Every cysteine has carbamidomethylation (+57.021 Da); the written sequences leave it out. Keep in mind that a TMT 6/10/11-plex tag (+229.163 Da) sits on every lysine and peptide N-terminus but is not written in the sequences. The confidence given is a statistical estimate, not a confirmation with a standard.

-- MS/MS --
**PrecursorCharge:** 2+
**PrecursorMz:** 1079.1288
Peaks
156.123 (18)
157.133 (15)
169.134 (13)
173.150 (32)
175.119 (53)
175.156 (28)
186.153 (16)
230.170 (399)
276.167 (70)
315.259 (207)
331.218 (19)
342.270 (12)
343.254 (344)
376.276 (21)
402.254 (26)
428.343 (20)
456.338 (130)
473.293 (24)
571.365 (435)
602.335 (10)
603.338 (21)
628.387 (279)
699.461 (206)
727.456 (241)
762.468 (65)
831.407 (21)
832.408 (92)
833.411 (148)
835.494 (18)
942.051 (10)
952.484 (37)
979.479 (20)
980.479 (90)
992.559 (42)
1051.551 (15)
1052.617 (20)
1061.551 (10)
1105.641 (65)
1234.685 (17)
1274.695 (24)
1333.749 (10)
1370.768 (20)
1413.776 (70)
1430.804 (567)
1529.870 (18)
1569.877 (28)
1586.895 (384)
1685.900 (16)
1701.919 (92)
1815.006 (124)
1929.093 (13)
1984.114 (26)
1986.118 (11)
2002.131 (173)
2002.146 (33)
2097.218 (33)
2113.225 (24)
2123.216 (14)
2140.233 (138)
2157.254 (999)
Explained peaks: y1 +R at 175.119, y2 +T at 276.167, y4 +KE at 762.468, y6 +TE at 992.559, y7 +I at 1105.641, y8 +E at 1234.685, y9 +V at 1333.749, y10 +P at 1430.804, y11 +V at 1529.870, y12 +G at 1586.895, y13 +D at 1701.919, y14 +I at 1815.006, b1 +I at 343.254, b2 +I at 456.338, b3 +D at 571.365, b4 +G at 628.387, b5 +V at 727.456, b8 +PVE at 1052.617, y10-17 at 1413.776, y12-17 at 1569.877, a1 at 315.259, a2 at 428.343, a5 at 699.461, prec at 2157.254, whole tag at 230.170
Shortlist:
1) IIDGVPVEITEKETR	firm
Formula: C90[13C]8H167N21[15N]2O30
Mass error: -1.3 ppm
Matched intensity: 80%
Cleavages seen: 12 of 14
Source protein: Periostin (POSTN, Q15063)
Protein positions: 736-750
Order not fixed by the main ion series: T10-E11, K12-E13

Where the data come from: Sample species: Homo sapiens. Sample conditions: material: esophageal biopsy; multiplexed: Barrett's esophagus, paired adjacent normal and non-Barrett's control biopsies. The peptides result from digestion with trypsin. Acquisition was done on Q Exactive HF-X. Charge deconvolution was applied to those fragments whose charge was readable.